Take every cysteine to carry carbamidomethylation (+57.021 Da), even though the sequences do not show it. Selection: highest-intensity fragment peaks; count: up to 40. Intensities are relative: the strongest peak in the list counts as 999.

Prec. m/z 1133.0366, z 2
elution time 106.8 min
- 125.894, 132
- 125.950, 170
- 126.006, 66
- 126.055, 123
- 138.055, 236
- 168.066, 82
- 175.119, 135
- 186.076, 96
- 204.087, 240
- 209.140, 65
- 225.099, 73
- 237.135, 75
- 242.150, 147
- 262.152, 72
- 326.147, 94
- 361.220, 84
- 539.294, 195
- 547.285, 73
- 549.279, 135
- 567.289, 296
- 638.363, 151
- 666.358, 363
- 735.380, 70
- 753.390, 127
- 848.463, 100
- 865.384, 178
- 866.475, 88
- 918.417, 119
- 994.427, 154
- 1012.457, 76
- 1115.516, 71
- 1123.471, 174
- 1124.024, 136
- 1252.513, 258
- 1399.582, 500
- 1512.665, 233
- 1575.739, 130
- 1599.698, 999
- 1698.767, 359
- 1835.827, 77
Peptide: LQTSHVSLFEEESCAGEVSR [0.99]
Mods: only the fixed ones
Chemical formula: C94H149N27O36S
Monoisotopic mass: 2264.0379 Da
Error: +9.1 ppm
Explained intensity: 81%
Backbone bonds with an ion: 14 of 19
Marked peaks: 175.119 -> y1 | 209.140 -> int. HV-CO | 225.099 -> int. SH | 237.135 -> int. HV | 242.150 -> b2 | 262.152 -> y2 | 326.147 -> int. TSH | 361.220 -> y3 | 539.294 -> a5 | 547.285 -> y5 | 549.279 -> b5-H2O | 567.289 -> b5 | 638.363 -> a6 | 666.358 -> b6 | 735.380 -> b7-H2O | 753.390 -> b7 | 848.463 -> b8-H2O | 865.384 -> y8 | 866.475 -> b8 | 918.417 -> y16++ | 994.427 -> y9 | 1012.457 -> y18++ | 1123.471 -> y10 | 1124.024 -> precursor-H2O++ | 1252.513 -> y11 | 1399.582 -> y12 | 1512.665 -> y13 | 1599.698 -> y14 | 1698.767 -> y15 | 1835.827 -> y16

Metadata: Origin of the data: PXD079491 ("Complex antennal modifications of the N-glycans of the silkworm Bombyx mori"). The sample was sourced from Bombyx mori. The study characterises the N-glycome and N-glycoproteome of the silkworm Bombyx mori larvae and pupae, including virus-susceptible and virus-resistant strains, and finds glucuronylated and phosphorylcholine-modified glycans. The deposited run is a HILIC-enriched tryptic glycopeptide sample used to identify which proteins carry these glycans. The sample: extract: HILIC glycopeptide enrichment, trypsin in-solution digest. The peptides result from digestion with trypsin. Instrument = Q Exactive HF; fragmentation = HCD.